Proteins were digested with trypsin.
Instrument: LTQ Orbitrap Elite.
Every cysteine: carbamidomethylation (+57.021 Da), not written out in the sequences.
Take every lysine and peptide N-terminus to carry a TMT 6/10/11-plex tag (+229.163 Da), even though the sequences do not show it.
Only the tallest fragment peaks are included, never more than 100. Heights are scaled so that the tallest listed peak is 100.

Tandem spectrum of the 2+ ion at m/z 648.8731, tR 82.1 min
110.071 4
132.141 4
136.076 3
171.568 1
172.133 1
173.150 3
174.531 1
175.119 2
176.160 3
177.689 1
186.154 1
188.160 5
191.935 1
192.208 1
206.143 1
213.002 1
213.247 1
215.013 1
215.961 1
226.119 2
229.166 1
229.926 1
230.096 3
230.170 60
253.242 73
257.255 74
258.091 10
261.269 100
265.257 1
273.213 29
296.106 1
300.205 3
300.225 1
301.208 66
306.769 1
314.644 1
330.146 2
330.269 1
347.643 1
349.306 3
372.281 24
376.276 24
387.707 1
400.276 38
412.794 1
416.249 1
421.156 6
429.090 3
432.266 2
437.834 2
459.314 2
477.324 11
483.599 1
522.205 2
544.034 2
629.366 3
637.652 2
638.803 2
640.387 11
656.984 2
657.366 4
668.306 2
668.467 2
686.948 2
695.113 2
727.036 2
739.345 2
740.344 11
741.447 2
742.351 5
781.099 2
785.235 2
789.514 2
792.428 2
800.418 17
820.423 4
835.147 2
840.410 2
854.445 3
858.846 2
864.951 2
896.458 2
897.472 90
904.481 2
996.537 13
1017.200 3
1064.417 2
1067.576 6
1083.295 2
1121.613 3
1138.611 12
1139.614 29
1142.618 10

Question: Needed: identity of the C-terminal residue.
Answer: Residue: lysine (K).

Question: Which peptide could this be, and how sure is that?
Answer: AVPCYTK (99%)

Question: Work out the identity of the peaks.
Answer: 136.076 (Y immonium) | 230.170 (cleaved tag) | 273.213 (a1) | 301.208 (b1) | 372.281 (a2) | 376.276 (y1) | 400.276 (b2) | 421.156 (internal-PCY) | 459.314 (y2-H2O) | 477.324 (y2) | 522.205 (internal-PCYT) | 629.366 (a4) | 640.387 (y3) | 657.366 (b4) | 792.428 (a5) | 800.418 (y4) | 820.423 (b5) | 897.472 (y5) | 996.537 (y6)

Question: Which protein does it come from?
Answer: Sperm-associated antigen 1 (MGAL_10B075671, A0A8B6DFC3), residues 765 to 771.

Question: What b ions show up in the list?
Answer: b1, b2, b4 and b5.

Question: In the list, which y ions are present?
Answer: y1, y2, y3, y4, y5 and y6.

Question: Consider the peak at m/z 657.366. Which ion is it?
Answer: The peak at m/z 657.366 is b4: the first 4 residues (AVPC), charge 1+.